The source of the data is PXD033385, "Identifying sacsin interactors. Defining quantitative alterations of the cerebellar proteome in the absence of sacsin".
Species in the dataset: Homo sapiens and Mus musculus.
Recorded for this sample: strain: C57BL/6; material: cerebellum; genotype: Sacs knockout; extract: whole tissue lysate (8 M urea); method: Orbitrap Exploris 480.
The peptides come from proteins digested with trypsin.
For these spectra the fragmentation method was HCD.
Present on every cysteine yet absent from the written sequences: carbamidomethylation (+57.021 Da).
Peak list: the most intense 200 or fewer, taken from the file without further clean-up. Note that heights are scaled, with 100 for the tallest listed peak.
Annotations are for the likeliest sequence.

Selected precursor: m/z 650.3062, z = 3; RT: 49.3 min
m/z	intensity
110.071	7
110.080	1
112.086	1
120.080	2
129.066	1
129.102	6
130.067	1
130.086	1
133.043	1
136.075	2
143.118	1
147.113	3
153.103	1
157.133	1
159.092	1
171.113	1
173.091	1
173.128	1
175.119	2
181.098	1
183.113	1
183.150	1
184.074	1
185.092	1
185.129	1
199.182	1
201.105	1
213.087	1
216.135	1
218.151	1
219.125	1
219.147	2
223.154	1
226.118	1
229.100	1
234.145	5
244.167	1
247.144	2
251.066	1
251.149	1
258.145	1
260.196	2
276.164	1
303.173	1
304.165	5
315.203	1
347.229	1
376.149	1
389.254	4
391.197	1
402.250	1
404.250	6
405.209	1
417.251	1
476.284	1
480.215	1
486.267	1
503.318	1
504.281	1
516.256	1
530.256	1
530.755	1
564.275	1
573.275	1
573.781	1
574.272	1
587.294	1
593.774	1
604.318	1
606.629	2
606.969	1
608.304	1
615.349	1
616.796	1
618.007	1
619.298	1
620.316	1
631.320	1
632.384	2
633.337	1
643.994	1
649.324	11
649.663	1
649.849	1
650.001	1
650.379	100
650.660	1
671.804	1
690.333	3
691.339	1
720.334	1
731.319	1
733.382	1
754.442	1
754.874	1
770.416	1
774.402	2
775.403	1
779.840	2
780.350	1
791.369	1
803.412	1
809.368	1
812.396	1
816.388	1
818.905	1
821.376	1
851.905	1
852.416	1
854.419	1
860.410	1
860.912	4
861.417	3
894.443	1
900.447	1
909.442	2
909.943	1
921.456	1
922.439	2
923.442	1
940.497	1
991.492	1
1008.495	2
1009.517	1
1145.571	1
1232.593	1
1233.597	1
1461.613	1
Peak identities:
147.11,y1
260.20,y2
604.32,y5
733.38,y6
1008.50,y8
1145.57,y9
573.28,y9++
1232.59,y10
616.80,y10++
754.87,y12++
812.40,y13++
860.91,y14++
909.44,y15++
606.63,y15+++
229.10,b2
129.10,y1-H2O
130.09,y1-NH3
587.29,y5-NH3
991.49,y8-NH3
564.28,y9-H2O++
851.91,y14-H2O++
852.42,y14-NH3++
900.45,y15-H2O++
201.11,a2
376.15,int. PDY
110.07,Imm-H
120.08,Imm-F
136.08,Imm-Y
573.78,y9++ M+1
606.97,y15+++ M+1
861.42,y14++ M+1
909.94,y15++ M+1
1233.60,y10 M+1
Possible identities:
1. MPPDYISHFQEQTDLK (prob. 99%)
Theoretical neutral mass: 1947.9037 Da
Bonds covered: 11 of 15
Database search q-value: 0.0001
Protein match: Type II inositol 3,4-bisphosphate 4-phosphatase (Inpp4b, Q6P1Y8)
Location: 774-789
Taxon: Mus musculus
Precursor neutral mass: 1947.897 Da
Stretches of unproven order: Y5-I6, F9-Q10, Q12-D14